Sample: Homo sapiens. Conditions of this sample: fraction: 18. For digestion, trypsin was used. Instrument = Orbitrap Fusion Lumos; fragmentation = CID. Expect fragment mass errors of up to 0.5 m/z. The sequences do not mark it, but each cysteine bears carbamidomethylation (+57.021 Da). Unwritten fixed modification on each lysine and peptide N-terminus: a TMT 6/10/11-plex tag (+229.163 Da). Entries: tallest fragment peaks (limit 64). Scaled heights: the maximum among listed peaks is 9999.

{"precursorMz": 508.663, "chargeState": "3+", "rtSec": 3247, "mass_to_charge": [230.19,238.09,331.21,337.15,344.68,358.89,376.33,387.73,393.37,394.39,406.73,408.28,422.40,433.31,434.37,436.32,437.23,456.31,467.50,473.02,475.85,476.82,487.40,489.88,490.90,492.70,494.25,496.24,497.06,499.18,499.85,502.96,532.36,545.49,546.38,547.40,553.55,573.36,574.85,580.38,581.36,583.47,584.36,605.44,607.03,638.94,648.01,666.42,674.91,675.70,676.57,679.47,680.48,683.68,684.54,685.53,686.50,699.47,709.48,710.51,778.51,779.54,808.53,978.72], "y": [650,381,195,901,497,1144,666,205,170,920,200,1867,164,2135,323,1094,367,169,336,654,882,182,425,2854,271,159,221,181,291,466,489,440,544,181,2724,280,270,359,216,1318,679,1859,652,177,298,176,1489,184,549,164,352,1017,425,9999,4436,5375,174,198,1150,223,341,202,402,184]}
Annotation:
  376.33 y1 +K
  433.31 y2 +G
  546.38 y3 +I
  709.48 y4 +Y
  808.53 y5 +V
  583.47 y6++ +K
  358.89 b2++ +EK
  408.28 b3++ +V
  489.88 b4++ +Y
  434.37 y2 13C
  547.40 y3 13C
  710.51 y4 13C
Shortlist:
- EKVYIGK (0.99)
PTMs: only the fixed ones
Formula: C63[13C]12H125N12[15N]3O17
Intensity explained: 28%
Cleavages seen: 6 of 6
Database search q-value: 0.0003
Protein: Exportin-1 (XPO1, O14980)
Protein positions: 123-129
Protein's organism: Homo sapiens
Order not shown by the fragments: none